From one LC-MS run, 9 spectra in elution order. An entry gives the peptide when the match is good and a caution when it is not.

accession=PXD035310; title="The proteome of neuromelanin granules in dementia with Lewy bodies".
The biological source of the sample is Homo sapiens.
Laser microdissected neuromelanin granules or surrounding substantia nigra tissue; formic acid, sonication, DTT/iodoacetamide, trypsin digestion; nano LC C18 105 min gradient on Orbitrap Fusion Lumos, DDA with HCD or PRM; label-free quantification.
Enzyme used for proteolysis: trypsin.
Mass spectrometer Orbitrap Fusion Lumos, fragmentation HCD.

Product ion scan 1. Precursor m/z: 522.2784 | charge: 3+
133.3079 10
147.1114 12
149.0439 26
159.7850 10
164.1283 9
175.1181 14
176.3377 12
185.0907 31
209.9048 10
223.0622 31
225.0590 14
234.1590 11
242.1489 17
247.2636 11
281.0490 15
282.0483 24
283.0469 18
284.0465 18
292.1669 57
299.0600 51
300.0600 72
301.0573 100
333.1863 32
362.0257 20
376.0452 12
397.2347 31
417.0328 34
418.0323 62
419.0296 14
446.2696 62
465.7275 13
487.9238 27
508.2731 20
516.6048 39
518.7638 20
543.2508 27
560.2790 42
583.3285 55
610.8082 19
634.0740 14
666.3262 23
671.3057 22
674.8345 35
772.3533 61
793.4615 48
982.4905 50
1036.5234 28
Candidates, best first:
* [Carbamidomethyl]-AREEQTPLHIASR [0.20]
* ARE[Carbamidomethyl]EQTPLHIASR [0.20]
* AREE[Carbamidomethyl]QTPLHIASR [0.20]
Precursor neutral mass: 1563.813 Da
Peak labels (first sequence): 175.1181 is y1, 333.1863 is y3, 446.2696 is y4, 583.3285 is y5, 292.1669 is y5^2, 793.4615 is y7, 397.2347 is y7^2, 543.2508 is b4, 671.3057 is b5, 772.3533 is b6, 982.4905 is b8, 560.2790 is b9^2, 516.6048 is parent-NH3^3

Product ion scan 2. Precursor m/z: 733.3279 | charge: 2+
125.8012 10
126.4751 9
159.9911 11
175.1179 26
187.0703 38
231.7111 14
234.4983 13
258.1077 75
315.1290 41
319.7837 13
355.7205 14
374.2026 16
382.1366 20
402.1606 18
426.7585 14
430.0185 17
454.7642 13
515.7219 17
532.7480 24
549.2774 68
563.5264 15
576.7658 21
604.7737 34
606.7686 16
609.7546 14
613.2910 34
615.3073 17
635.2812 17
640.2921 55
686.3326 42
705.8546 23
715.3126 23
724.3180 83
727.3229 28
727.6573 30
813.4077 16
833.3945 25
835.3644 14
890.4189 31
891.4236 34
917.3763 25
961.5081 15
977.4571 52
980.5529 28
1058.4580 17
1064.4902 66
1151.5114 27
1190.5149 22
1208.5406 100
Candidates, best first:
* [Formyl]-SAAGSSSGFHSWTR [0.85]
Monoisotopic mass: 1464.6382 Da
Matched intensity: 64%
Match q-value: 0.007
Protein: Neurofilament heavy polypeptide (NEFH, P12036)
Precursor neutral mass: 1464.641 Da
Peak labels: 175.1179 is y1, 549.2774 is y4, 686.3326 is y5, 833.3945 is y6, 890.4189 is y7, 977.4571 is y8, 1064.4902 is y9, 532.7480 is y9^2, 1151.5114 is y10, 1208.5406 is y11, 604.7737 is y11^2, 640.2921 is y12^2, 187.0703 is b2, 258.1077 is b3, 315.1290 is b4, 402.1606 is b5, 917.3763 is b10, 1190.5149 is y11-H2O, 724.3180 is parent-H2O^2, 891.4236 is y7+i

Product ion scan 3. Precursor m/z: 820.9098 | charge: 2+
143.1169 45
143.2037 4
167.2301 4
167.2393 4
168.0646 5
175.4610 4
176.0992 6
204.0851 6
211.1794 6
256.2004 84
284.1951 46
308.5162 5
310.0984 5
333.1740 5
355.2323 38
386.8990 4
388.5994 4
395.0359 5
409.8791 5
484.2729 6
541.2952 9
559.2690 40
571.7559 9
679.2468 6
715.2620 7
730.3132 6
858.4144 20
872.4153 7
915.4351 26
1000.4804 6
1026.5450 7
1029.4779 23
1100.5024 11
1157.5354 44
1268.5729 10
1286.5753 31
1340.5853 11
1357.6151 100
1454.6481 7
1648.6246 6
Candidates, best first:
* [Carbamidomethyl]-IIAEGANGPTTPEADK [0.65]
Precursor neutral mass: 1639.805 Da
Peak labels: 333.1740 is y3, 559.2690 is y5, 858.4144 is y8, 915.4351 is y9, 1029.4779 is y10, 1157.5354 is y12, 1286.5753 is y13, 1357.6151 is y14, 284.1951 is b2, 355.2323 is b3, 484.2729 is b4, 541.2952 is b5, 1268.5729 is y13-H2O, 1340.5853 is y14-NH3, 143.1169 is a1, 256.2004 is a2

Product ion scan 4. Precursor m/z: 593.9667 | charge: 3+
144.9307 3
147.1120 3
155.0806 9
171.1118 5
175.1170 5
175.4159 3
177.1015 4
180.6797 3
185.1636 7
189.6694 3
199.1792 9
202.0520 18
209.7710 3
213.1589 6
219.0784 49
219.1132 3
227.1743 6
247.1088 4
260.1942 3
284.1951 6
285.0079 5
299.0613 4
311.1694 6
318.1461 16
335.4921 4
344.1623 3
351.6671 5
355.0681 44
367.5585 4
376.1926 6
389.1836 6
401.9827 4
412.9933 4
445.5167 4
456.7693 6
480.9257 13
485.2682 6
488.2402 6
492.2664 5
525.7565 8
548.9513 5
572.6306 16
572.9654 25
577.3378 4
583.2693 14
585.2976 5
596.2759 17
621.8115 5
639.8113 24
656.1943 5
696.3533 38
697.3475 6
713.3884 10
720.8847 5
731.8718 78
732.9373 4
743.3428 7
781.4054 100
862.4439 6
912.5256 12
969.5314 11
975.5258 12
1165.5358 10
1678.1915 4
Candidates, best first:
* AM[Oxidation]VALIDVFH[Carbamidomethyl]QYSGR [0.25]
Precursor neutral mass: 1778.878 Da
Peak labels: 175.1170 is y1, 525.7565 is y8^2, 1165.5358 is y9, 583.2693 is y9^2, 639.8113 is y10^2, 696.3533 is y11^2, 731.8718 is y12^2, 781.4054 is y13^2, 219.0784 is b2, 318.1461 is b3, 389.1836 is b4, 155.0806 is b2-CH4SO, 572.6306 is parent-CH4SO^3, 171.1118 is internal VA, 199.1792 is internal LI-CO, 219.1132 is internal M[Oxidation]V-CO, 227.1743 is internal LI, 247.1088 is internal M[Oxidation]V, 284.1951 is internal VAL, 572.9654 is parent-CH4SO^3+i

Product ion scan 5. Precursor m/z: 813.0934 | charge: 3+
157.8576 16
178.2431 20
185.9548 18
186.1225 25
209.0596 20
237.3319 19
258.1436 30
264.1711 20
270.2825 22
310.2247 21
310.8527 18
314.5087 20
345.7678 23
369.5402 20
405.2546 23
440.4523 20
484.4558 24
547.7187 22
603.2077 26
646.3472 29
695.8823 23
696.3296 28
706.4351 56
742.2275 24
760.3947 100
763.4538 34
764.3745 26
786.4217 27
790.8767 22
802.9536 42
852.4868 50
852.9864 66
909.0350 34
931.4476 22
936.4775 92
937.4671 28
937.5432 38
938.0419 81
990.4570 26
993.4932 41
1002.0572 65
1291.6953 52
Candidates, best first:
* EASM[Oxidation]EGIVTIVGLK[Carbamidomethyl]PETTYAVR [0.25]
* EASM[Oxidation]EGIVTIVGLKPE[Carbamidomethyl]TTYAVR [0.10]
Precursor neutral mass: 2436.258 Da
Peak labels (first sequence): 936.4775 is y8, 1291.6953 is y11, 646.3472 is y11^2, 695.8823 is y12^2, 802.9536 is y14^2, 852.4868 is y15^2, 909.0350 is y16^2, 937.5432 is y17^2, 1002.0572 is y18^2, 603.2077 is b6-H2O, 852.9864 is y15^2+i, 938.0419 is y17^2+i

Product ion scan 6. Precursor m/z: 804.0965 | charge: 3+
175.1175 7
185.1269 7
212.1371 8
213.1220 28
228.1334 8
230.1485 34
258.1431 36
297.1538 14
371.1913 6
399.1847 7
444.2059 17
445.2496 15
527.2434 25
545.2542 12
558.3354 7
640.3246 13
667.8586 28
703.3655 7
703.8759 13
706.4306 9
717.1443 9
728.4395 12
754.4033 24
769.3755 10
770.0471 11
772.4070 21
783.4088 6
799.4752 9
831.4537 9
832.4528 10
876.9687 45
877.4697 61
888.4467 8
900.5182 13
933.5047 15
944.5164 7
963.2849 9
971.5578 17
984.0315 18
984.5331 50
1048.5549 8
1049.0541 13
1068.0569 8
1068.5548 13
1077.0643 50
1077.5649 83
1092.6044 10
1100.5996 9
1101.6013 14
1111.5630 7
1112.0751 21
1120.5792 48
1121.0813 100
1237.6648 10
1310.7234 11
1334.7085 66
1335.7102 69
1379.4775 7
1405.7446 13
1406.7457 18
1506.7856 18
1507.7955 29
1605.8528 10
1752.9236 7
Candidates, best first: unknown
Precursor neutral mass: 2409.268 Da

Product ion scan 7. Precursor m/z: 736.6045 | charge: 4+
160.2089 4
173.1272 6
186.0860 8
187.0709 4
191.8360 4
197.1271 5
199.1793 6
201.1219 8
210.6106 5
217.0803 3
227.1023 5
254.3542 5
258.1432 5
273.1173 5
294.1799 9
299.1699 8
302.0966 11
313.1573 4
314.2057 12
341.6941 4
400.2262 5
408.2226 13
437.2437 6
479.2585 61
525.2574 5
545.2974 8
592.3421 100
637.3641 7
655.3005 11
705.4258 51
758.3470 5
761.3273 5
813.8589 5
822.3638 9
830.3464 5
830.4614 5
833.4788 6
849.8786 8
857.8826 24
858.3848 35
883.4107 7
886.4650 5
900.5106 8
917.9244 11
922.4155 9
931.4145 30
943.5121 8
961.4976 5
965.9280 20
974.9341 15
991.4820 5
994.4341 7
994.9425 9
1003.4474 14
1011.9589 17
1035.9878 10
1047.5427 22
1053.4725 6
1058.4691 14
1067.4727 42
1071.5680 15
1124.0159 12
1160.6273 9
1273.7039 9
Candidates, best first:
* [Carbamidomethyl]-AGLTMNDIDAFEFHEAFSGQILANFK [0.35]
Precursor neutral mass: 2942.389 Da
Peak labels: 294.1799 is y2, 408.2226 is y3, 479.2585 is y4, 592.3421 is y5, 705.4258 is y6, 833.4788 is y7, 1035.9878 is y18^2, 186.0860 is b2, 299.1699 is b3, 437.2437 is y8-NH3^2, 974.9341 is b17-H2O^2, 273.1173 is internal SGQ

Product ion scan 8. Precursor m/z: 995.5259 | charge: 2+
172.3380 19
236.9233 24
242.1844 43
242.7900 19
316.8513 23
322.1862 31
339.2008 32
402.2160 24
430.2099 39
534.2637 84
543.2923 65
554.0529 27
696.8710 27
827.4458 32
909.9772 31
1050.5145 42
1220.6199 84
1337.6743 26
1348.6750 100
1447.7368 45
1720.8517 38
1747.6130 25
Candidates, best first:
* [Carbamidomethyl]-VIC[Carbamidomethyl]LVGAGISTSAGIPDFR [0.70]
Precursor neutral mass: 1989.037 Da
Peak labels: 322.1862 is y2, 534.2637 is y4, 1050.5145 is y10, 1220.6199 is y12, 1348.6750 is y14, 1447.7368 is y15, 1720.8517 is y17, 430.2099 is b3, 543.2923 is b4, 827.4458 is b8, 242.1844 is a2, 402.2160 is a3, 339.2008 is internal AGIP

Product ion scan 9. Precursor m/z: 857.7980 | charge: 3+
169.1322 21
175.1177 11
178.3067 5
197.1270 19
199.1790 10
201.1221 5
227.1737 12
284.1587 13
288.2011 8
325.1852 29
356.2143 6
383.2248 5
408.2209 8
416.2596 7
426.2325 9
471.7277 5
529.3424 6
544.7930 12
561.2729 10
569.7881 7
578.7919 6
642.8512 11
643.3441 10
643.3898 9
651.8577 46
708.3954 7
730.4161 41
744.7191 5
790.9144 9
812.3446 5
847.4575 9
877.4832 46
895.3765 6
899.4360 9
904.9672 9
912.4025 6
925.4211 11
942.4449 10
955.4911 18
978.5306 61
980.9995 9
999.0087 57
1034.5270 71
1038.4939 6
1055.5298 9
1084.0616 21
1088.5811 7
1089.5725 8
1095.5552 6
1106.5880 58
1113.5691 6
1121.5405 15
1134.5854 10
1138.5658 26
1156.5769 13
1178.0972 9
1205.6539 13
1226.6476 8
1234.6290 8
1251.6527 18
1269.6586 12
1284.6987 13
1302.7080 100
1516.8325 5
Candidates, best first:
* LLEGEENR[Deamidated]ITIPVQTFSNLQIR [0.98]
Monoisotopic mass: 2570.3704 Da
Matched intensity: 67%
Protein: Glial fibrillary acidic protein (GFAP, P14136)
Precursor neutral mass: 2570.372 Da
Peak labels: 175.1177 is y1, 288.2011 is y2, 416.2596 is y3, 529.3424 is y4, 643.3898 is y5, 730.4161 is y6, 877.4832 is y7, 978.5306 is y8, 1106.5880 is y9, 1205.6539 is y10, 1302.7080 is y11, 651.8577 is y11^2, 708.3954 is y12^2, 1516.8325 is y13, 227.1737 is b2, 356.2143 is b3, 942.4449 is b8, 471.7277 is b8^2, 1055.5298 is b9, 1156.5769 is b10, 578.7919 is b10^2, 1269.6586 is b11, 1088.5811 is y9-H2O, 544.7930 is y9-H2O^2, 1284.6987 is y11-H2O, 642.8512 is y11-H2O^2, 643.3441 is y11-NH3^2, 925.4211 is b8-NH3, 1038.4939 is b9-NH3, 1138.5658 is b10-H2O, 569.7881 is b10-H2O^2, 1251.6527 is b11-H2O, 199.1790 is a2, 169.1322 is internal PV-CO, 197.1270 is internal PV, 325.1852 is internal PVQ, 426.2325 is internal PVQT